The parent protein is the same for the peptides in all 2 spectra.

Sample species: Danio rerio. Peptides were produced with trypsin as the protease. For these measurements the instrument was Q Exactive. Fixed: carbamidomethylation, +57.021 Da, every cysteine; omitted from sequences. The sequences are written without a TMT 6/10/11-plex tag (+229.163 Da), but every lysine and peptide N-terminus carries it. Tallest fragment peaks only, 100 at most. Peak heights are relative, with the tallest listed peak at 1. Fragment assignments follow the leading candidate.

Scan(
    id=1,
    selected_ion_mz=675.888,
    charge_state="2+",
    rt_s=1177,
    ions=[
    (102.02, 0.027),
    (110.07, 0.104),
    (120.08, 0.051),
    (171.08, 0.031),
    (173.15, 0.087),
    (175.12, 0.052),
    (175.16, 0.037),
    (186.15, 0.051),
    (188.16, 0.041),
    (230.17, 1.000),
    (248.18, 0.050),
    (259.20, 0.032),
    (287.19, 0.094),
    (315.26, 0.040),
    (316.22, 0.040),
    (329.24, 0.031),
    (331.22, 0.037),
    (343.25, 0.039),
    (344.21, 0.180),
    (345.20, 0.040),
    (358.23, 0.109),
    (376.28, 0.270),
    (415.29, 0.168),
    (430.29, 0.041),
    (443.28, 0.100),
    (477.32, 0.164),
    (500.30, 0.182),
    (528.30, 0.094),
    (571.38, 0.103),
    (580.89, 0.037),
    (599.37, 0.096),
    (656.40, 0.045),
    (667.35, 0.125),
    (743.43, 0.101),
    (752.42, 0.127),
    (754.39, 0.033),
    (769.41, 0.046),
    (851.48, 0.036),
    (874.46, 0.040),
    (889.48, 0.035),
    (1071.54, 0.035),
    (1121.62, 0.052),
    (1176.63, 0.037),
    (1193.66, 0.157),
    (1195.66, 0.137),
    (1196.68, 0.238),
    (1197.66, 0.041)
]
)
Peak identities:
376.28  y1
477.32  y2
752.42  y5
851.48  y6
287.19  b1
344.21  b2
443.28  b3
500.30  b4
599.37  b5
656.40  b6
743.43  b7
874.46  b8
259.20  a1
316.22  a2
415.29  a3
571.38  a5
230.17  intact tag
Proposed peptide: GGVGVGSMTK
Reliability: 99%

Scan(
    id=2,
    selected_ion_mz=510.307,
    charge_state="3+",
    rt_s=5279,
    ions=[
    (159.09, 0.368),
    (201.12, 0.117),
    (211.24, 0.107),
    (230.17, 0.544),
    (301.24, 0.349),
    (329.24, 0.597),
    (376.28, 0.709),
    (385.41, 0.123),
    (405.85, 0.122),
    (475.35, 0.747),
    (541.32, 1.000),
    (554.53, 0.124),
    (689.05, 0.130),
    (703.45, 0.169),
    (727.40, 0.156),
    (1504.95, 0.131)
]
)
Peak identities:
376.28  y1
475.35  y2
703.45  y4
329.24  b1
541.32  b3
727.40  b4
301.24  a1
159.09  imm. W
230.17  intact tag
Proposed peptide: VPDWVDIVK
Reliability: 99%

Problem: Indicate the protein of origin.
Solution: Small ribosomal subunit protein eS19 (rps19, A0A0R4IJ49).

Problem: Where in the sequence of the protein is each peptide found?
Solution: VPDWVDIVK (37-45), GGVGVGSMTK (75-84).

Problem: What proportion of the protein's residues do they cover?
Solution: Of 152 residues, they cover 19 (12%).